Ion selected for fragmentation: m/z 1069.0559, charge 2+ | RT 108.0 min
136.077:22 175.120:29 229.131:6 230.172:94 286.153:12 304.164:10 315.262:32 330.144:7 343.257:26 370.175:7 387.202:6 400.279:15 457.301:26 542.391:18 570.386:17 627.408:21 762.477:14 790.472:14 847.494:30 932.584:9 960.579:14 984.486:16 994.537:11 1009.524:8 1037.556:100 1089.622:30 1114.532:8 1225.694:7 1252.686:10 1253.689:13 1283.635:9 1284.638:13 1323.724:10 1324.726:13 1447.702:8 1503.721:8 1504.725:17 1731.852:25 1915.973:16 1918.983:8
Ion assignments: y1 +R (175.120); y2 +E (304.164); b1 +[TMT6plex]-I (343.257); b2 +G (400.279); b3 +G (457.301); b4 +L (570.386); b5 +G (627.408); b6 +Y (790.472); b7 +G (847.494); b8 +I (960.579); b9 +E (1089.622); b10 +Y (1252.686); b11 +A (1323.724); y2-H2O (286.153); y3-CH4SO (387.202); y8-CH4SO (984.486); y11-CH4SO (1283.635); y13-CH4SO (1503.721); a1 (315.262); a4 (542.391); a6 (762.477); a8 (932.584); immonium Y (136.077); cleaved tag (230.172); b10 isotope (1253.689); y11-CH4SO isotope (1284.638); b11 isotope (1324.726)
Leading candidate: [TMT6plex]-IGGLGYGIEYAYSIM[Oxidation]ER, 99%
Formula: C94[13C]4H150N21[15N]O29S
Matched intensity: 70%
Cleavages seen: 13 of 16
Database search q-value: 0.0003
Protein: CO dehydrogenase/acetyl-CoA synthase delta subunit, TIM barrel (Dhaf_2793, B8FX98)
Cleavage: one end was not made by the enzyme
Order taken from the database: Y12-M15

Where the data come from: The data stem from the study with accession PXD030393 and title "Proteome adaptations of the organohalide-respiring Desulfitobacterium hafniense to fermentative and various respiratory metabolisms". Species of origin: Desulfitobacterium hafniense DCB-2. Sample details: strain: DCB-2; material: cells; extract: OFF-Gel peptide fraction; fraction: 02. Digestion of the proteins employed trypsin. Which instrument and fragmentation? Orbitrap Fusion Lumos and HCD.